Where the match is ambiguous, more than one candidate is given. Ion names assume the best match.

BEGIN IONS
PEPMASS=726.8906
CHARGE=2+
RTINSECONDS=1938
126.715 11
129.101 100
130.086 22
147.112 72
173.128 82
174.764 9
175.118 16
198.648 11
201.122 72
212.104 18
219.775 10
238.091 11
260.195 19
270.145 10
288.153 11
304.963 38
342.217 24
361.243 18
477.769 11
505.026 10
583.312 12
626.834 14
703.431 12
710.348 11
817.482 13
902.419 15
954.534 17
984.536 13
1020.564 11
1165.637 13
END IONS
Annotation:
147.112,y1
260.195,y2
361.243,y3
703.431,y6
817.482,y7
954.534,y8
477.769,y8^2+
1165.637,y10
583.312,y10^2+
626.834,y11^2+
201.122,b2
288.153,b3
129.101,y1-H2O
130.086,y1-NH3
270.145,b3-H2O
173.128,a2
212.104,int(PN)
Top candidate: SLSPNHNTLQTLK (confident)
Modified residues: none
Monoisotopic mass: 1451.7732 Da
Precursor error: -4.5 ppm
Intensity explained: 73%
Cleavages seen: 8 of 12
Organism: Mus musculus
Precursor neutral mass: 1451.767 Da
Order taken from the database: S1-L2, P4-N5, T8-Q10

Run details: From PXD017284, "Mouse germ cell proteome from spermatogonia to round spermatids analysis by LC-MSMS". Source organism: Mus musculus. Recorded for this sample: material: male germ cells; fraction: fraction 4. Proteolysis was carried out with trypsin. Which instrument and fragmentation? Q Exactive HF and HCD.